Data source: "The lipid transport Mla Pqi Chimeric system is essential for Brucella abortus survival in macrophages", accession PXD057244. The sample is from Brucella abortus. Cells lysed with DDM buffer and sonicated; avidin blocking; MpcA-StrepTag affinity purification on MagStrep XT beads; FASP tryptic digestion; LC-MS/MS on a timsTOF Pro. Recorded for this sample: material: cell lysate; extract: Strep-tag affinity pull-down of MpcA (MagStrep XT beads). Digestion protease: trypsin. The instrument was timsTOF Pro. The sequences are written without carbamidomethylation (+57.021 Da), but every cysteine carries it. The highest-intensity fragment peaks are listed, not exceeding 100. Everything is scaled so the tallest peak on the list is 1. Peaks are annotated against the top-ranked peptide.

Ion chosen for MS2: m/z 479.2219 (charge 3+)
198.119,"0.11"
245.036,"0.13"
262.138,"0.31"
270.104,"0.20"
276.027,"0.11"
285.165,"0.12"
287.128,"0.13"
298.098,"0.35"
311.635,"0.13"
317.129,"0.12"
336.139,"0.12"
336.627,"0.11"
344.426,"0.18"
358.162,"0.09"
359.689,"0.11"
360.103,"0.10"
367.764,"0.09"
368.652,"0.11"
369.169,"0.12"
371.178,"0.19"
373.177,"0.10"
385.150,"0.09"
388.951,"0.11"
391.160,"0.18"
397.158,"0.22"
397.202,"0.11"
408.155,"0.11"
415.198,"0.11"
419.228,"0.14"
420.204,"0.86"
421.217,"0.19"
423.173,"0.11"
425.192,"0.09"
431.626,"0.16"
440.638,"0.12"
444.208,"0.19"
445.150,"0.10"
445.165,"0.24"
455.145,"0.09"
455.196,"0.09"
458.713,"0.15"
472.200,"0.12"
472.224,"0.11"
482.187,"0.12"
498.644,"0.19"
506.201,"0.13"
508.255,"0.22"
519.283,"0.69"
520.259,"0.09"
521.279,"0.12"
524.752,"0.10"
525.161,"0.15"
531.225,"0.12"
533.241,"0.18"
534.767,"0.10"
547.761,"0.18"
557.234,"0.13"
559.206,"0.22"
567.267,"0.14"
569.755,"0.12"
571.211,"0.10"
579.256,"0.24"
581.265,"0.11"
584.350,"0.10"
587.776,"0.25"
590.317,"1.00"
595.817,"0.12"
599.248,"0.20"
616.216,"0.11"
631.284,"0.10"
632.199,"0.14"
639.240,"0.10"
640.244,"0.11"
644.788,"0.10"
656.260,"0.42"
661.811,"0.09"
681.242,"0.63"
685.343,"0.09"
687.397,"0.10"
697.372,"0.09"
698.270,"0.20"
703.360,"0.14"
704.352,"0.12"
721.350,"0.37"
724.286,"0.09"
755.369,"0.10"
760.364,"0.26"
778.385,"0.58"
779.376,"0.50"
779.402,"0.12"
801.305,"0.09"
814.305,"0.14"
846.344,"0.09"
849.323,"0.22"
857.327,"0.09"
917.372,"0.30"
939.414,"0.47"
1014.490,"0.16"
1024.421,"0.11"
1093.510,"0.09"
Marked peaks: 262.138 -> y2 +DK, 420.204 -> y4 +GT, 519.283 -> y5 +V, 590.317 -> y6 +A, 721.350 -> y7 +M, 778.385 -> y8 +G, 1014.490 -> y10 +HV, 587.776 -> y11^2+ +C, 559.206 -> b4, 846.344 -> b7 +VGM, 917.372 -> b8 +A, 760.364 -> y8-18, 698.270 -> b6-17, 579.256 -> b11-17^2+, 425.192 -> internal HVGM, 445.165 -> internal FCH
Proposed peptide: NFCHVGMAVGTDK, very strong
Calculated monoisotopic mass: 1434.6384 Da; Mass error: +3.8 ppm; Explained intensity: 32%; Bonds covered: 9 of 12; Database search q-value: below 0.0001; Stretches of unproven order: N1-F2, G10-T11, D12-K13